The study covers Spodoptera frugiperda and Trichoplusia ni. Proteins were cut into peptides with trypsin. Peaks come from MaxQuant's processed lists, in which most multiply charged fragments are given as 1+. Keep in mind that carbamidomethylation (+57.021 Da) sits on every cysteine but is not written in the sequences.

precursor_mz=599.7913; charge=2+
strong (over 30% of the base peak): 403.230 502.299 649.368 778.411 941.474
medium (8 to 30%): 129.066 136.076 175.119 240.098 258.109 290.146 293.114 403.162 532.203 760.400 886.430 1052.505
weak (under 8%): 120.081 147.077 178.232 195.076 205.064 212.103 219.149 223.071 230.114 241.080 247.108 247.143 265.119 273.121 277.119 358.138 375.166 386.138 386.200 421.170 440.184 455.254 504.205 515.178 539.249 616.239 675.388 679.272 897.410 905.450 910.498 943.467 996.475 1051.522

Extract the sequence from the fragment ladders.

The neutral mass is 1197.568 Da for the 2+ precursor at m/z 599.7913.

In the y series, reading runs from the C-terminus and begins at water plus a proton (19.018):
y1 175.119: +156.101 = R
y2 290.146: +115.027 = D
y3 403.230: +113.084 = L/I
y4 502.299: +99.069 = V
y5 649.368: +147.069 = F
y6 778.411: +129.043 = E
y7 941.474: +163.063 = Y
From the last y ion up to MH+: 257.10 = a gap, perhaps A + W, or C(+57.02) + P, or E + Q

b ions: N-terminus first, starting mass one proton (1.007):
b2 258.109: +257.102 = a gap, perhaps A + W, or C(+57.02) + P, or E + Q
b3 421.170: +163.061 = Y

Sequence with mass gaps: (257.102 Da)YEFVLDR. I and L are not distinguished.

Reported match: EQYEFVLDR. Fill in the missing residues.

257.102: EQ, 257.101 by calculation
Whole peptide: calculated 1197.567 Da, measured 1197.568.

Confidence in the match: 99%
Fragment ions: 175.119 [y1 +R], 290.146 [y2 +D], 403.230 [y3 +L], 502.299 [y4 +V], 649.368 [y5 +F], 778.411 [y6 +E], 941.474 [y7 +Y], 258.109 [b2 +EQ], 421.170 [b3 +Y], 273.121 [y2-NH3], 386.200 [y3-NH3], 760.400 [y6-H2O], 1051.522 [y8-H2O], 1052.505 [y8-NH3], 240.098 [b2-H2O], 241.080 [b2-NH3], 403.162 [b3-H2O], 532.203 [b4-H2O], 679.272 [b5-H2O], 230.114 [a2], 219.149 [internal FV-CO], 247.143 [internal FV], 265.119 [internal YE-CO], 277.119 [internal EF], 293.114 [internal YE], 440.184 [internal YEF], 539.249 [internal YEFV], 120.081 [imm(F)], 136.076 [imm(Y)]